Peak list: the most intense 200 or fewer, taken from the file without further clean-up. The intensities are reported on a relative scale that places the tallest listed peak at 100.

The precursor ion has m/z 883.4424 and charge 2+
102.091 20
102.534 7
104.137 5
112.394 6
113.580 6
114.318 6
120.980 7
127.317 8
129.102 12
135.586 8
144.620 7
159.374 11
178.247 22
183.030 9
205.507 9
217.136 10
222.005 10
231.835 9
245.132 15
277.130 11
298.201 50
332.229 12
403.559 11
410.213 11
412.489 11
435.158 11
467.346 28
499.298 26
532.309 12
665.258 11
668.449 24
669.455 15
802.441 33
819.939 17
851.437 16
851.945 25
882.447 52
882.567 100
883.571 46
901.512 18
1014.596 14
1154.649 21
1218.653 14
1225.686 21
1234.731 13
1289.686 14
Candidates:
1) ISEM(ox)AGM(ox)IVNGVEAGKK - 90%
Modifications: oxidation on M4 and oxidation on M7 | Formula: C73H128N20O26S2 | Monoisotopic mass: 1764.8750 Da | Share of listed intensity explained: 21% | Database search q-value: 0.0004 | Precursor neutral mass: 1764.870 Da | Order taken from the database: I1-M4, G6-M7, N10-V12, E13-A14, G15-K17
Marked peaks: {"129.10": "y1-H2O+", "332.23": "y3+", "532.31": "y5+", "802.44": "y8+", "901.51": "y9+", "1014.60": "y10+", "1154.65": "y12-CH4SO+", "1218.65": "y12+", "1225.69": "y13-CH4SO+", "1289.69": "y13+"}

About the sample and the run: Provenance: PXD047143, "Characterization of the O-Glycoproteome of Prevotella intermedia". Species: Prevotella intermedia ATCC 25611 = DSM 20706. Sample details: strain: ATCC 25611. Proteolytic enzyme: trypsin. The instrument in this experiment was Orbitrap Fusion Lumos.